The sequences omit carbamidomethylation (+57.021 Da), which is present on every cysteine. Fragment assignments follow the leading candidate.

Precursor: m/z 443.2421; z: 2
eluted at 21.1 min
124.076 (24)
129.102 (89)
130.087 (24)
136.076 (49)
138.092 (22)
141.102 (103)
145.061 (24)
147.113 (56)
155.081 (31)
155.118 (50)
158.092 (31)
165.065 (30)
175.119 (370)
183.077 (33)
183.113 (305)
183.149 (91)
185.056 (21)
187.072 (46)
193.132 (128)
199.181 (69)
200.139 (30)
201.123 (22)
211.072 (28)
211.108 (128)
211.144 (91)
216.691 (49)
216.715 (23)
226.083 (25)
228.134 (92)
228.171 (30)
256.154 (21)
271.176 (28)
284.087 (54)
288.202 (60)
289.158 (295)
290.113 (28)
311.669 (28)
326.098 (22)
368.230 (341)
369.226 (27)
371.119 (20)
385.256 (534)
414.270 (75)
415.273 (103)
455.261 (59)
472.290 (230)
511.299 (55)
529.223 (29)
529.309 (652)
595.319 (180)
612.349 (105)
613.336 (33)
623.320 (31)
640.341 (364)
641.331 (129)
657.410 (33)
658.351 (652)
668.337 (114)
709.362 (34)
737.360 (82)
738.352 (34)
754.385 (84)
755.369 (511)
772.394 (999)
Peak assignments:
772.394: y7
529.309: y5
658.351: y6
385.256: y3
755.369: y7-NH3
175.119: y1
640.341: y6-H2O
368.230: y3-NH3
472.290: y4
641.331: y6-NH3
211.108: b2-NH3
228.134: b2
183.149: int. PL-CO
211.144: int. PL
754.385: y7-H2O
288.202: y2
455.261: y4-NH3
511.299: y5-H2O
187.072: int. EG
158.092: y1-NH3
200.139: a2
271.176: y2-NH3
145.061: int. GS
256.154: y5-H2O++
Best hit: INEGSPLR, probability 99%
Precursor error: -2.2 ppm
Explained intensity: 69%
Cleavages seen: 7 of 7
Stretches of unproven order: none

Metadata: The sample was prepared from Mus musculus. Recorded for this sample: material: prostate; treatment: untreated; time: 8 weeks. Digest: trypsin. MS2 spectra: HCD, acquired on Q Exactive.